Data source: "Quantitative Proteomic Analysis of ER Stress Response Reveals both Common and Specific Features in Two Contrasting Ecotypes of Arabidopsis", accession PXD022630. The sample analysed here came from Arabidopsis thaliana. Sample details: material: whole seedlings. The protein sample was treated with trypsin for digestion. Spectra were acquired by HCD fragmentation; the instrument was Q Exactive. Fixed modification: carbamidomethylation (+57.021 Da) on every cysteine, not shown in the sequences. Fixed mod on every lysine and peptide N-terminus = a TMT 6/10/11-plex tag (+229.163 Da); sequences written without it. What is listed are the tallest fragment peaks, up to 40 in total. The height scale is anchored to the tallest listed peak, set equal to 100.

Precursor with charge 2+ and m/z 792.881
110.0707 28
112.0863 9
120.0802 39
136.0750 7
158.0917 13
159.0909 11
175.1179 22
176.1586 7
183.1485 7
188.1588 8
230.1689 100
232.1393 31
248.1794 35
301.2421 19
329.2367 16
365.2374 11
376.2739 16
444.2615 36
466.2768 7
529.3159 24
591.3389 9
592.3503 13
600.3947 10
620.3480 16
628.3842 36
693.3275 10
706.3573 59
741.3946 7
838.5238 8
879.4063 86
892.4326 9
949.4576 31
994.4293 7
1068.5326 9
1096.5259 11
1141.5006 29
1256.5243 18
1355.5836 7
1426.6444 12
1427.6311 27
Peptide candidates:
#1 VDFDWGFQEGR (0.99)
Modified residues: only the fixed ones | Formula: C70[13C]4H102N17[15N]O21 | Matched intensity: 66% | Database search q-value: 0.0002 | Residues whose order the peaks leave open: Q8-E9
Peak annotations: 112.0863 -> imm(R-NH3) | 120.0802 -> imm(F) | 158.0917 -> y1-NH3+ | 159.0909 -> imm(W) | 175.1179 -> y1+ | 230.1689 -> intact tag | 232.1393 -> y2+ | 301.2421 -> a1+ | 329.2367 -> b1+ | 444.2615 -> b2+ | 693.3275 -> y6+ | 706.3573 -> b4+ | 879.4063 -> y7+ | 892.4326 -> b5+ | 949.4576 -> b6+ | 994.4293 -> y8+ | 1068.5326 -> a7+ | 1096.5259 -> b7+ | 1141.5006 -> y9+ | 1256.5243 -> y10+